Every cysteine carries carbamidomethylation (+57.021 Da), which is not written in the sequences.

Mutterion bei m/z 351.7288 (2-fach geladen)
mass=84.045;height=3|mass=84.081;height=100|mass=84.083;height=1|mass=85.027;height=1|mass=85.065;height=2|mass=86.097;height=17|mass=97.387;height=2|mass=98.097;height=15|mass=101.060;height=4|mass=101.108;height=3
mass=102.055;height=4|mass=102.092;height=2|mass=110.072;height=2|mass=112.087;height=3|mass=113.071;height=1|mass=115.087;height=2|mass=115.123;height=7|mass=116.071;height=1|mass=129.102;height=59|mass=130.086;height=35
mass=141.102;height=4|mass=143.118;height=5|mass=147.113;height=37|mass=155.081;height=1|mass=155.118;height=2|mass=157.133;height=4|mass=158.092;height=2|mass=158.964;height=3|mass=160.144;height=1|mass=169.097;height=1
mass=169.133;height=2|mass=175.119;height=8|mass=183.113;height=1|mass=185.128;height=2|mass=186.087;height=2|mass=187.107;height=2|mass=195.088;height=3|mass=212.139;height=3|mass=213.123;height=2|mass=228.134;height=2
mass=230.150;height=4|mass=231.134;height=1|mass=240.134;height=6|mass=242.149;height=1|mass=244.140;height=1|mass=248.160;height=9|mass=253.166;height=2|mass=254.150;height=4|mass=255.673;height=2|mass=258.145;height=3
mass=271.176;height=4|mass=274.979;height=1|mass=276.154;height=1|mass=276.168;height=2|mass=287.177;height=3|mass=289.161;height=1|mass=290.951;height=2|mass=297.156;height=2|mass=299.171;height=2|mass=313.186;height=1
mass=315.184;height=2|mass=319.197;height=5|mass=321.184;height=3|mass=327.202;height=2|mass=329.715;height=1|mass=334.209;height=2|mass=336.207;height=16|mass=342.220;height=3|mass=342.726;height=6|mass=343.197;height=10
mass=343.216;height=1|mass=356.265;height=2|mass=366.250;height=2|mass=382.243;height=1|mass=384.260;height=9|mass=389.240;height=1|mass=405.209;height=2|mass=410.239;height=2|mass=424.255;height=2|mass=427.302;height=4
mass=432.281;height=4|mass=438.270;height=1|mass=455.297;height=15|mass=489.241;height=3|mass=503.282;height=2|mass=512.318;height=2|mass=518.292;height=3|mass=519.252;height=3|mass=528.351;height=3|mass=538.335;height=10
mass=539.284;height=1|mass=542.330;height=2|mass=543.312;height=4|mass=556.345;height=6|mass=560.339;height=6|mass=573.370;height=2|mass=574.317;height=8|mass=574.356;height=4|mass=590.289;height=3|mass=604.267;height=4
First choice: KAATALK (0.80)
Fragment ions:
mz,ion
84.081,K-NH3 immonium
129.102,y1-H2O
147.113,y1
130.086,y1-NH3
86.097,L/I immonium
538.335,b6-H2O
342.726,p-H2O^2+
556.345,b6
254.150,b3-NH3
574.356,y6
271.176,b3
432.281,y4
528.351,a6
101.108,a1
253.166,b3-H2O
343.216,p-NH3^2+
183.113,b2-NH3

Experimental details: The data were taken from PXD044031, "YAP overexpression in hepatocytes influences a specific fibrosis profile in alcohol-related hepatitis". The biological source of the sample is Homo sapiens. Peptides were generated by digestion with trypsin. MS/MS on Q Exactive Plus, fragmentation by HCD.